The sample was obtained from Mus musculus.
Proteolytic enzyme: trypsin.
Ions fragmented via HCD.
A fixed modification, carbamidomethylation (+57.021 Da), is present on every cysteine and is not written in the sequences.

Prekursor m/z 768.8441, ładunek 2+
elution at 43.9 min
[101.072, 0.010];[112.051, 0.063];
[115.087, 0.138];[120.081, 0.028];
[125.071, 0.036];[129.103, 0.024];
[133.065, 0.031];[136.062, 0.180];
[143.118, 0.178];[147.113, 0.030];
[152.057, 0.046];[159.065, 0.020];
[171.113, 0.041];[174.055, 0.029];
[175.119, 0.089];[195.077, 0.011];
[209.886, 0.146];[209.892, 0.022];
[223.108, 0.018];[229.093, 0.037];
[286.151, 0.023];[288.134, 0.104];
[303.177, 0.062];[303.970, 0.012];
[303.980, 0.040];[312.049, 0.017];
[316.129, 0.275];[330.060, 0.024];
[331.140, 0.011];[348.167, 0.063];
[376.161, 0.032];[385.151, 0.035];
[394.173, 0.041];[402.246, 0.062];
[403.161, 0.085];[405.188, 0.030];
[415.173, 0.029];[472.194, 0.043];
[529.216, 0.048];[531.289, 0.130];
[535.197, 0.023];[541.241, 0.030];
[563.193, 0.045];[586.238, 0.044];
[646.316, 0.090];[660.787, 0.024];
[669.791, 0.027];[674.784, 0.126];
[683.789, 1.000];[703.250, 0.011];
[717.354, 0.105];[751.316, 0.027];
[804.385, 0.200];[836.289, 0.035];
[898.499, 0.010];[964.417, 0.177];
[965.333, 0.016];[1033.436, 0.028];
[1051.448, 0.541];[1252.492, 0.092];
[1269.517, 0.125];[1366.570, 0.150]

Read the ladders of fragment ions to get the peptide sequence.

A neutral mass of 1535.674 Da follows from the precursor at m/z 768.8441 with charge 2+.

y fragments, read from the C-terminus, starting with one water and one proton (19.018):
y1 175.119: +156.101 = R
y2 303.177: +128.058 = Q
y3 402.246: +99.069 = V
y4 531.289: +129.043 = E
y5 646.316: +115.027 = D
y6 717.354: +71.038 = A
y7 804.385: +87.031 = S
y8 964.417: +160.032 = C(+57.02)
y9 1051.448: +87.031 = S
y? 1269.517: +218.069 = perhaps A + M(+15.99), or M + S (order unknown)
y? 1366.570: +97.053 = P
From the end of the y ladder to the whole peptide (MH+): 170.11 = perhaps A + V, or G + L/I (order unknown)

The steps fix <gap 170.11>P<gap 218.069>SCSADEVQR, where a mass stands for residues that they leave open.

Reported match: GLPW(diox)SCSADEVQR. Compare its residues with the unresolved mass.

- GL: calculated 170.106, observed 170.11
- W(diox): calculated 218.069, observed 218.069
The whole peptide comes to 1535.667 Da, against 1535.674 measured.

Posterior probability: 90%
Fragment annotation:
y11²⁺ 683.79
y9 1051.45
internal PW(diox) 316.13
y7 804.39
a2 143.12
y8 964.42
y11 1366.57
y4 531.29
y11-H2O²⁺ 674.78
y10 1269.52
y6 717.35
internal PW(diox)-CO 288.13
y10-NH3 1252.49
y5 646.32
y1 175.12
internal PW(diox)S 403.16
y2 303.18
y3 402.25
internal PW(diox)SC 563.19
b2 171.11
internal PW(diox)S-H2O 385.15
y9-H2O 1033.44
y2-NH3 286.15
imm(Q) 101.07